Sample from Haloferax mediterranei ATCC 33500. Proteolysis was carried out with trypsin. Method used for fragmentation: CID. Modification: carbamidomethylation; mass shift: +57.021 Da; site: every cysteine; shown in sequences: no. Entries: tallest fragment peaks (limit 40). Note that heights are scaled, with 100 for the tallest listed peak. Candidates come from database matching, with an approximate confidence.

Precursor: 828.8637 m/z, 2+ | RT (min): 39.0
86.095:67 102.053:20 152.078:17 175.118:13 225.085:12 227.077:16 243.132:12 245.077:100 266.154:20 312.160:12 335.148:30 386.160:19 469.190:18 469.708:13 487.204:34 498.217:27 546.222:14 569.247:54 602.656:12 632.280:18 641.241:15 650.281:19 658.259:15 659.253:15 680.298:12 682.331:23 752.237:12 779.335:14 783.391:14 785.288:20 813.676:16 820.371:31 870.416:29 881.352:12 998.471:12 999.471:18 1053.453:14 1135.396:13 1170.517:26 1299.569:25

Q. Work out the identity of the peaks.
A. 175.118 (y1 +R) | 335.148 (y2 +C) | 498.217 (y3 +Y) | 569.247 (y4 +A) | 682.331 (y5 +I) | 783.391 (y6 +T) | 870.416 (y7 +S) | 998.471 (y8 +Q) | 1170.517 (y10 +GD) | 1299.569 (y11 +E) | 650.281 (y11^2+) | 245.077 (b2 +ED) | 487.204 (b4 +IE) | 659.253 (b6 +GD) | 469.190 (b4-H2O) | 641.241 (b6-H2O) | 102.053 (a1) | 243.132 (internal-IE) | 86.095 (L/I immonium)

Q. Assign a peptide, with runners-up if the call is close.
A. EDIEGDQSTIAYCR
Conf.: 99%
Runners-up: -

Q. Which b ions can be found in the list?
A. b2, b4 and b6.

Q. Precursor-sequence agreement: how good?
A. The deviation from the calculated m/z of 828.8621 is +1.9 ppm.

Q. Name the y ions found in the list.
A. y1, y2, y3, y4, y5, y6, y7, y8, y10 and y11.